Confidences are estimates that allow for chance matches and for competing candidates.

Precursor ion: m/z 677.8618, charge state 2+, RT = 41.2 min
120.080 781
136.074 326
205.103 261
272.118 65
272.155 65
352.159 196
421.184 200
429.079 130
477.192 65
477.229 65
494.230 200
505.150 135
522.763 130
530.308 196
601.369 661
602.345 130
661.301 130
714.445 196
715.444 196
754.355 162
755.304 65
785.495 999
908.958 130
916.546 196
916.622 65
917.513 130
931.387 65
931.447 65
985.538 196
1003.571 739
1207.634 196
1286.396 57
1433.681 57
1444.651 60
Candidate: FGFSMALAELLR
Probability correct: 99%
Modifications: none; Monoisotopic mass: 1353.7115 Da; Cleavages seen: 6 of 11; Measured neutral mass: 1353.709 Da
Peak identities:
120.080 781 imm F
136.074 326 ?
205.103 261 ?
272.118 65 ?
272.155 65 ?
352.159 196 b3
421.184 200 b4-H2O
429.079 130 ?
477.192 65 ?
477.229 65 ?
494.230 200 ?
505.150 135 ?
522.763 130 ?
530.308 196 ?
601.369 661 y5
602.345 130 ?
661.301 130 ?
714.445 196 y6
715.444 196 ?
754.355 162 b7
755.304 65 ?
785.495 999 y7
908.958 130 ?
916.546 196 y8
916.622 65 ?
917.513 130 ?
931.387 65 ?
931.447 65 ?
985.538 196 y9-H2O
1003.571 739 y9
1207.634 196 y11
1286.396 57 ?
1433.681 57 ?
1444.651 60 ?

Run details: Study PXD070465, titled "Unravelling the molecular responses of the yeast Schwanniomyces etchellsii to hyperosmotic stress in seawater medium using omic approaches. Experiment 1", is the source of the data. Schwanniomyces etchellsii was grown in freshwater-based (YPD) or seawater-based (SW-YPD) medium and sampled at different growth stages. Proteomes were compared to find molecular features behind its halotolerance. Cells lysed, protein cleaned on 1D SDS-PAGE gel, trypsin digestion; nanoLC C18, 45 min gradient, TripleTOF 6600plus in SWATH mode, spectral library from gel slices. Sample details: organism: Schwanniomyces etchellsii; strain: CECT 11406; material: yeast cells. The digestion used trypsin. Recorded on TripleTOF 6600+.